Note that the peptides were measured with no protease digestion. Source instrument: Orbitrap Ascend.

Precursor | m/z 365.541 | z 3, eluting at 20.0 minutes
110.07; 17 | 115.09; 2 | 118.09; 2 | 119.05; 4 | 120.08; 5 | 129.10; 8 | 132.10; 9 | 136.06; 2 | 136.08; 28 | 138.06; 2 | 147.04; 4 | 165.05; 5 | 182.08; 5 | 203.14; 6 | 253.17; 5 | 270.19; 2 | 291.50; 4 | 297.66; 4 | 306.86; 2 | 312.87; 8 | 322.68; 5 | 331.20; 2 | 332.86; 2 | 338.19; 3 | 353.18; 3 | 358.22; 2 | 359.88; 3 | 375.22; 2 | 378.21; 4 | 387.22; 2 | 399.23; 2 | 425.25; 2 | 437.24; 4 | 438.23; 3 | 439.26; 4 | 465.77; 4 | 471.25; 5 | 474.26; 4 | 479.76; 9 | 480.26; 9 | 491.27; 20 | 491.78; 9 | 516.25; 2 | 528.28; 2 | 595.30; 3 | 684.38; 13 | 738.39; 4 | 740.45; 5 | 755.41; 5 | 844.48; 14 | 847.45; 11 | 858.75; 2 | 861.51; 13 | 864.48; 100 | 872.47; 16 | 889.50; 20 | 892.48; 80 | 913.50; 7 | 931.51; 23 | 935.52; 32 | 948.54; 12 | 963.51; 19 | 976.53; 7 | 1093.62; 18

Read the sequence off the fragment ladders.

Precursor (3+) at m/z 365.541: neutral mass 1093.601 Da.

b ladder as read from the N-terminus, with a proton (1.007) as the base:
b2 270.19: +269.18 = maybe L/I + R; order not shown
b3 399.23: +129.04 = E
b4 528.28: +129.05 = E
b5 684.38: +156.10 = R
b6 755.41: +71.03 = A
b7 892.48: +137.07 = H
b8 963.51: +71.03 = A
What remains between the final b ion and the whole peptide (MH+, less water)? 113.09 = L/I

Together the steps give <gap 269.18>EERAHAL, with each open stretch written as its mass. L stands for leucine or isoleucine, which have the same mass.

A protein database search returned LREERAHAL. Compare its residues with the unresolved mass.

The gap of 269.18 is LR, calculated 269.185.
Whole peptide: calculated 1093.599 Da, measured 1093.601.

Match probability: 99%
Explained peaks:
mz,ion
132.10,y1+
203.14,y2+
491.27,y8++
270.19,b2+
399.23,b3+
528.28,b4+
684.38,b5+
755.41,b6+
378.21,b6++
892.48,b7+
963.51,b8+
253.17,b2-NH3+
738.39,b6-NH3+
438.23,b7-NH3++
864.48,a7+
935.52,a8+
110.07,imm H